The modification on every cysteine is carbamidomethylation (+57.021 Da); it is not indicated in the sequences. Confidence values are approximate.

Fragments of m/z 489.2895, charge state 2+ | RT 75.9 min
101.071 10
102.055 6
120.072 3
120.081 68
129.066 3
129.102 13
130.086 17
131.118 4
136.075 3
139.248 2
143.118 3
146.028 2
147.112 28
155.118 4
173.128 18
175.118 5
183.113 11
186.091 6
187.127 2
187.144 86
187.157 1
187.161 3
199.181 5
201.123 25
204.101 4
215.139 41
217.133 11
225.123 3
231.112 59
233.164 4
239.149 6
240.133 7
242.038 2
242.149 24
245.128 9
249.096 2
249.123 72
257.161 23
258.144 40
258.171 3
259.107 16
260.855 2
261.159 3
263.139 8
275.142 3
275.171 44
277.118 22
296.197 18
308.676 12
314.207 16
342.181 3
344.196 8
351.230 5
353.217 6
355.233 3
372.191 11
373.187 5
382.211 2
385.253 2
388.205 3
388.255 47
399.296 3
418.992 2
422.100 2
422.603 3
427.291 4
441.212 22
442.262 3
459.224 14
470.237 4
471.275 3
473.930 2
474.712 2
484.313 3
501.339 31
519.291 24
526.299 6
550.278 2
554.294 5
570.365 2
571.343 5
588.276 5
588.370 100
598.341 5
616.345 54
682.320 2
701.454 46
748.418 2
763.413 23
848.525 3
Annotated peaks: 147.11 is y1 +K | 275.17 is y2 +Q | 388.26 is y3 +I | 501.34 is y4 +I | 588.37 is y5 +S | 701.45 is y6 +L | 351.23 is y6 2+ | 848.53 is y7 +F | 277.12 is b2 +EF | 129.10 is y1-H2O | 130.09 is y1-NH3 | 257.16 is y2-H2O | 258.14 is y2-NH3 | 484.31 is y4-NH3 | 570.37 is y5-H2O | 571.34 is y5-NH3 | 259.11 is b2-H2O | 372.19 is b3-H2O | 459.22 is b4-H2O | 102.06 is a1 | 249.12 is a2 | 173.13 is LS-CO internal | 183.11 is LS-H2O internal | 201.12 is LS internal | 233.16 is FL-CO internal | 242.15 is IQ internal | 261.16 is FL internal | 296.20 is LSI-H2O internal | 314.21 is LSI internal | 355.23 is IIQ internal | 427.29 is LSII internal | 442.26 is SIIQ internal | 101.07 is immonium Q | 120.08 is immonium F
Candidate sequences:
1. EFLSIIQK (confidence 99%)
Modifications: none
Monoisotopic mass: 976.5593 Da
Precursor mass error: +5.2 ppm
Cleavages seen: 7 of 7
Stretches of unproven order: none

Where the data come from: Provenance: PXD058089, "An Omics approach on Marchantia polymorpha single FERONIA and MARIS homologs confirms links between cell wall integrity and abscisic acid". The sample is from Marchantia polymorpha. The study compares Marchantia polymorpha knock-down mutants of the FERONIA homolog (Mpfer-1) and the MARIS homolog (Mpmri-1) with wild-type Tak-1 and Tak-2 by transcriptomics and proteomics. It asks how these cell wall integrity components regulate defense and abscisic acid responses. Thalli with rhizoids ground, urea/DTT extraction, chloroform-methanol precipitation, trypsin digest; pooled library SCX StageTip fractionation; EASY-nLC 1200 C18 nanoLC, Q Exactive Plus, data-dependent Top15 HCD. Recorded for this sample: run type: fraction series; material: thallus with rhizoids; pooled conditions: Tak-1, Tak-2, Mpfer-1, Mpmri-1; extract: strong cation exchange fractionation; fraction: SCX fraction 6. Peptides were generated by digestion with trypsin. The instrument was Q Exactive Plus, and the fragmentation method was HCD.